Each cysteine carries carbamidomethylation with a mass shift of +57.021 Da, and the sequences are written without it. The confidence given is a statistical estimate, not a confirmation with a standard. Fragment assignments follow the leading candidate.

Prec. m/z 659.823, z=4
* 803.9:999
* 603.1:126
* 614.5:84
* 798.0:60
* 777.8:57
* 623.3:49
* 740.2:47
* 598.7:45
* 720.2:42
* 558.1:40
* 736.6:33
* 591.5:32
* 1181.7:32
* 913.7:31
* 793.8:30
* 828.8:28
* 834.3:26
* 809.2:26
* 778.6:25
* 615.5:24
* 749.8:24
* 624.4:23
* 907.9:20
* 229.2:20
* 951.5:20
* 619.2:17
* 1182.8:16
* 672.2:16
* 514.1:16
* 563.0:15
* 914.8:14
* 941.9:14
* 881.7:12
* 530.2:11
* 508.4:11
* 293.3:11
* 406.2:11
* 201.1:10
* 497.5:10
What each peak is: 229.2 -> b2, 603.1 -> b12^2, 623.3 -> y5, 624.4 -> y5 M+1, 736.6 -> y6, 834.3 -> b16^2, 1181.7 -> y10, 1182.8 -> y10 M+1
Proposed peptides:
#1 VEPVGHADTGLEHIPNFSLDDM[Oxidation]VK (0.90)
Modifications: oxidation on M22
Elemental formula: C115H178N30O39S
Backbone bonds with an ion: 6 of 23
Protein match: Partitioning defective 3 homolog (PARD3, Q8TEW0)
Position in protein: 250-273
Neutral mass: 2635.263 Da
Residues whose order the peaks leave open: V1-E2, P3-E12, H13-I14, P15-N16, F17-S18, D20-K24

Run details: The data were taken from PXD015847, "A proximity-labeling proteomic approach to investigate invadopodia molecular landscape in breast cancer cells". Taxonomy: Homo sapiens. BioID proximity biotinylation was used to map the in-cell neighbours of the invadopodia protein Tks5 in MDA-MB-231 breast cancer cells seeded on gelatin. Biotinylated proteins captured from cells expressing full-length Tks5-BirA*, PX-domain-deleted Tks5-BirA* (short form, not localized to invadopodia) or BirA* alone were compared by label-free quantification, with biological duplicates each injected three times. Sample details: strain: MDA-MB-231; material: cells; extract: avidin pulldown of biotinylated proteins. Digestion of the proteins employed trypsin. Acquisition was done on LTQ Orbitrap Velos. Fragment tolerance: 0.5 m/z.